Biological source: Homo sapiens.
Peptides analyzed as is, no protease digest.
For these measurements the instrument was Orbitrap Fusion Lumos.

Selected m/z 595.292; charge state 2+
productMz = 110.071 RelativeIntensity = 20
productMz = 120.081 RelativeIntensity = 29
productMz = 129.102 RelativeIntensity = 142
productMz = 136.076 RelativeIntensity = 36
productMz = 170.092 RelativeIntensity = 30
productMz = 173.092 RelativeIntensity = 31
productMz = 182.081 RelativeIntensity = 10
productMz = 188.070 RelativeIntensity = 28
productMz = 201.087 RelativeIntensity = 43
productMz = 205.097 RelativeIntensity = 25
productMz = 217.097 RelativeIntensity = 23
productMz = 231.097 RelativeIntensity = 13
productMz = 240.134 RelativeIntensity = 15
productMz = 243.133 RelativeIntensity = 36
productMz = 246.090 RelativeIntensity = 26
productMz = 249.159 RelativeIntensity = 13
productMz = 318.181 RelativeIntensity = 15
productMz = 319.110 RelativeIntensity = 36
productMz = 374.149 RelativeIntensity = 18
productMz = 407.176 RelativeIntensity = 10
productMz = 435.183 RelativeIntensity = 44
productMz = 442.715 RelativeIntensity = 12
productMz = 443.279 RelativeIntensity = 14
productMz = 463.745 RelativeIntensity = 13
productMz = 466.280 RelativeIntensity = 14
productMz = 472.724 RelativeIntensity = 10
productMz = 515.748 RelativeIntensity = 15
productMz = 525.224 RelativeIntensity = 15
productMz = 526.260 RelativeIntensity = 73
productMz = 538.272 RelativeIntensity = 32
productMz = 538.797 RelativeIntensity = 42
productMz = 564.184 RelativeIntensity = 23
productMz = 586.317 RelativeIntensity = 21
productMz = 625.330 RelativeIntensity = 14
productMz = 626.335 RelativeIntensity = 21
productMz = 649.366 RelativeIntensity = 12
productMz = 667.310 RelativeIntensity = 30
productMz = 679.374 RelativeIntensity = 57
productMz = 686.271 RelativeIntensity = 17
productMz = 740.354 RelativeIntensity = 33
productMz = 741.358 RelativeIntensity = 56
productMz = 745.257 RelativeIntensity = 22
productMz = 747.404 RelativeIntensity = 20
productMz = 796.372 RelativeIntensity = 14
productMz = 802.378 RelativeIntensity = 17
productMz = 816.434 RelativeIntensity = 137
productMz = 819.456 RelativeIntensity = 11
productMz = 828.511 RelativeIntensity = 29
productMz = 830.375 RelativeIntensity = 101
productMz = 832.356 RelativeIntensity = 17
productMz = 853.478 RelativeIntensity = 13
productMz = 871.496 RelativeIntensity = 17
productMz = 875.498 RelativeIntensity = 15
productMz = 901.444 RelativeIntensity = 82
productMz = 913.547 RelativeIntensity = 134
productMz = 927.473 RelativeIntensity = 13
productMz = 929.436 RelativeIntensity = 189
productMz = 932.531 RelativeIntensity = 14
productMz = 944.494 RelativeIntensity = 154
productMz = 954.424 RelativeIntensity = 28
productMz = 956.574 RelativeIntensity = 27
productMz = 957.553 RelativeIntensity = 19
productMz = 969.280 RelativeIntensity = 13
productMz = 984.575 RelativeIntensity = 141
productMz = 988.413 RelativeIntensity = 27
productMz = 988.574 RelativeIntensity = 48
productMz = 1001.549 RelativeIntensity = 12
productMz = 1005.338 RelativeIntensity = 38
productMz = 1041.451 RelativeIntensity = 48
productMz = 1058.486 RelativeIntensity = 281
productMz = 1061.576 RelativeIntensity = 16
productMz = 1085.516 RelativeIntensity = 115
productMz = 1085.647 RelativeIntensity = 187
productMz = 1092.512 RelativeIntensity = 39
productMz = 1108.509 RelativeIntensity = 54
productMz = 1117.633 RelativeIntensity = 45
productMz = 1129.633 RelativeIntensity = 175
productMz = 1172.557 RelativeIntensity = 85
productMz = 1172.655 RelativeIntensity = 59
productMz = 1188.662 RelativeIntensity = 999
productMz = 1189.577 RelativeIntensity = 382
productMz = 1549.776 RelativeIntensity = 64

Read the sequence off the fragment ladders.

Precursor: m/z 595.292; charge: 2+; neutral mass: 1188.569 Da.

Starting from water plus a proton (19.018), the y series reads from the C-terminus:
y? 679.374: +660.356 = a stretch that the mass alone does not identify
y? 816.434: +137.060 = H
y? 944.494: +128.060 = Q
Between the last y ion and the whole peptide (MH+): 245.08 = perhaps M + N (order unknown)

b-ion series, N-terminus onward, starting at 1.007 (a proton):
b2 246.090: +245.083 = perhaps M + N (order unknown)
b3 374.149: +128.059 = Q
b5 667.310: +293.161 = perhaps H + R (order unknown)
b6 830.375: +163.065 = Y
b7 929.436: +99.061 = V
b8 1058.486: +129.050 = E
Taking water and the last b ion from MH+ leaves 113.08 = L/I

Between the cleavages of b 667.310 and y 679.374, by the precursor mass: 156.10 = R

Reading, N- to C-terminus: [245.083]QHRYVEL (unresolved stretches are given as masses). L is written for L/I.

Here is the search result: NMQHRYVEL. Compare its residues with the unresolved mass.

NM accounts for the 245.083 gap (calc. 245.083).
The peptide's calculated mass is 1188.571 Da.

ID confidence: confident, 99%
Ion assignments: 1189.577 -> prec | 1058.486 -> b8 | 929.436 -> b7 | 944.494 -> y7 | 816.434 -> y6 | 830.375 -> b6 | 901.444 -> a7 | 679.374 -> y5 | 1041.451 -> b8-17 | 136.076 -> imm. Y | 243.133 -> y2-18 | 538.272 -> y8^2 | 667.310 -> b5 | 246.090 -> b2 | 110.071 -> imm. H | 374.149 -> b3 | 802.378 -> a6 | 927.473 -> y7-17 | 463.745 -> y7-18^2 | 407.176 -> b6-17^2